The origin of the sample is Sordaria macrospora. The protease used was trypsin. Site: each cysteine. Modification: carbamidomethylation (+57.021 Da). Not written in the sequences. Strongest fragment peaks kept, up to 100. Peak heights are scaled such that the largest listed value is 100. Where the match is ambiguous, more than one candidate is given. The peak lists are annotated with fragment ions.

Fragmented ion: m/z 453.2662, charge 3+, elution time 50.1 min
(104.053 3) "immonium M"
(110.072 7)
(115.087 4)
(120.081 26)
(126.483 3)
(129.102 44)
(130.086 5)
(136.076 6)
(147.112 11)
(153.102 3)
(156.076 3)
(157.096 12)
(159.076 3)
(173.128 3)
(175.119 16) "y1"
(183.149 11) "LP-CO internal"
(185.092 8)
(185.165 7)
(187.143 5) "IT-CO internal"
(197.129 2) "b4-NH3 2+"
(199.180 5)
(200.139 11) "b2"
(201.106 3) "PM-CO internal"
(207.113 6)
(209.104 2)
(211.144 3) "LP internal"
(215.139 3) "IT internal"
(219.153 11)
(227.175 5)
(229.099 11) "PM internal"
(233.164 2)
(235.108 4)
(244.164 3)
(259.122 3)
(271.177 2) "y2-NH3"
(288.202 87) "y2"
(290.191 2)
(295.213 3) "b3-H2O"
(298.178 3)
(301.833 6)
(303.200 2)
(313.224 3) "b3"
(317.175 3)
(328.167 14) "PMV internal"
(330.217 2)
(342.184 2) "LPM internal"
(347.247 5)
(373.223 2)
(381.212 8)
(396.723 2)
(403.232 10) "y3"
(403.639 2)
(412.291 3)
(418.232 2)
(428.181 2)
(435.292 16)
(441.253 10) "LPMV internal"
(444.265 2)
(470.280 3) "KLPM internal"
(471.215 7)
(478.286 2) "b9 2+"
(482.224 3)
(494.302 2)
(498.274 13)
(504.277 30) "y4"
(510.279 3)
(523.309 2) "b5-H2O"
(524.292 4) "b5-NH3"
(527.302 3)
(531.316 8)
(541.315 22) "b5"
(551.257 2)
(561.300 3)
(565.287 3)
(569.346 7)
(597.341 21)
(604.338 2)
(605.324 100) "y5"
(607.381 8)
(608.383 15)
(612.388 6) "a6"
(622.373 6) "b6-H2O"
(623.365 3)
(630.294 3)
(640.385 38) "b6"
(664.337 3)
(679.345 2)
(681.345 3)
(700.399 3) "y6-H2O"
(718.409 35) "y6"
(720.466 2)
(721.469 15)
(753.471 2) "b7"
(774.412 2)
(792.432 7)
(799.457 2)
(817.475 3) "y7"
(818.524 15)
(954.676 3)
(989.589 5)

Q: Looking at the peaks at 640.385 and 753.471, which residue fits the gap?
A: The spacing comes out at 113.086. That corresponds to leucine or isoleucine (L/I), residue mass 113.084.

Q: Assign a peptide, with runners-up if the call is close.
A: AKLPMVITTDLR
Posterior probability: 99%
Apparently also in the isolation window: SPIIIFSK (2+), giving 147.112 y1, 185.092 b2, 298.178 b3, 381.212 y3, 607.381 y5, 720.466 y6